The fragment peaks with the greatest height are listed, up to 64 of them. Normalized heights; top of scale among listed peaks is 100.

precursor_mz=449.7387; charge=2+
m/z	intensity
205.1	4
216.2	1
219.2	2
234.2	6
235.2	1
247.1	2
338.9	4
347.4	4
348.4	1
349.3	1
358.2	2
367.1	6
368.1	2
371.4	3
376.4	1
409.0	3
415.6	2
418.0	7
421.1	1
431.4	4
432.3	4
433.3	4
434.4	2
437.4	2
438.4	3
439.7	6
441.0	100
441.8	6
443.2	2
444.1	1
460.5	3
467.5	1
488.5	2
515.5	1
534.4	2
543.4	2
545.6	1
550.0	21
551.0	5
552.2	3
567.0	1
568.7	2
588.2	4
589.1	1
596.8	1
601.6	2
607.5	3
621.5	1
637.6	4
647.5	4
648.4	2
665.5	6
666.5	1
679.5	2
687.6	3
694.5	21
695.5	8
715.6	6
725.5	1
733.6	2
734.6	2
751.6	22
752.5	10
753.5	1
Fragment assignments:
234.2	y2
347.4	y3
460.5	y4
607.5	y5
694.5	y6
751.6	y7
665.5	b6
752.5	b7
647.5	b6-H2O
441.0	precursor-H2O++
648.4	b6-H2O iso1
666.5	b6 iso1
695.5	y6 iso1
753.5	b7 iso1
Sequence: FGSM[Oxidation]LLSK
Estimated probability: 99%
Modifications: oxidation on M4; Error: -0.2 ppm; Explained intensity: 57%; Backbone bonds with an ion: 7 of 7

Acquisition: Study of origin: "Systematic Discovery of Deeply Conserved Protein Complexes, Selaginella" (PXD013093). Organism(s): Selaginella moellendorffii. Experimental condition: run type: fraction series; material: green tissue; extract: native protein extract, size exclusion chromatography; fraction: SEC fraction 26. The protease here was trypsin. Spectra from Orbitrap Fusion Lumos. Low-resolution MS/MS; allow 0.5 m/z on fragment masses.